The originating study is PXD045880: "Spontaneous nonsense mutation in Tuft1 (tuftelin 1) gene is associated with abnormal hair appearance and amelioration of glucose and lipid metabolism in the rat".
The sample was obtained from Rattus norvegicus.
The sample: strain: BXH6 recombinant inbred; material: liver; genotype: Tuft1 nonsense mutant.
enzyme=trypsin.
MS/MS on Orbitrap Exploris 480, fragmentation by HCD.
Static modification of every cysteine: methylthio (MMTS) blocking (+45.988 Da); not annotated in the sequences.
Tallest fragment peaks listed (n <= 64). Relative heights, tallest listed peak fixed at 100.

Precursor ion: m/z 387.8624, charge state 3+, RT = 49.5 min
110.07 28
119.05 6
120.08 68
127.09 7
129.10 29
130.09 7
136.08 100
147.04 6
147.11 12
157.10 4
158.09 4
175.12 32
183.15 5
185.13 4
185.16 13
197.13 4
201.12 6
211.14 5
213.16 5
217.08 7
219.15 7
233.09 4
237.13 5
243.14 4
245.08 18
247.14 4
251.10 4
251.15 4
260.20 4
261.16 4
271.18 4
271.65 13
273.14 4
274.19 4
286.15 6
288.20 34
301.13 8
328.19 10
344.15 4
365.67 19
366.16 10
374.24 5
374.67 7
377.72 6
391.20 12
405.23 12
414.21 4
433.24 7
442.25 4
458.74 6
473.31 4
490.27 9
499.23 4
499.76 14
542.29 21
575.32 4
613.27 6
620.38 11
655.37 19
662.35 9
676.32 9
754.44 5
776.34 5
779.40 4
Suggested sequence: YDEVLHMVR - 99%
Mods: none
Molecular formula: C51H80N14O15S
Calculated mass: 1160.5648 Da
Error: +0.5 ppm
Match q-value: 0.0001
Source protein: Coatomer subunit alpha (Copa, G3V6T1)
Position in protein: 611-619
Taxon: Rattus norvegicus
Precursor neutral mass: 1160.565 Da
Order not shown by the fragments: none
Labelled peaks:
| m/z | ion |
|---|---|
| 136.08 | imm. Y |
| 175.12 | y1 |
| 110.07 | imm. H |
| 542.29 | y4 |
| 655.37 | y5 |
| 499.76 | y8^2 |
| 271.65 | y4^2 |
| 405.23 | y3 |
| 328.19 | y5^2 |
| 433.24 | y7-H2O^2 |
| 377.72 | y6^2 |
| 754.44 | y6 |
| 442.25 | y7^2 |
| 251.10 | a2 |
| 344.15 | int. DEV |
| 274.19 | y2 |
| 158.09 | y1-NH3 |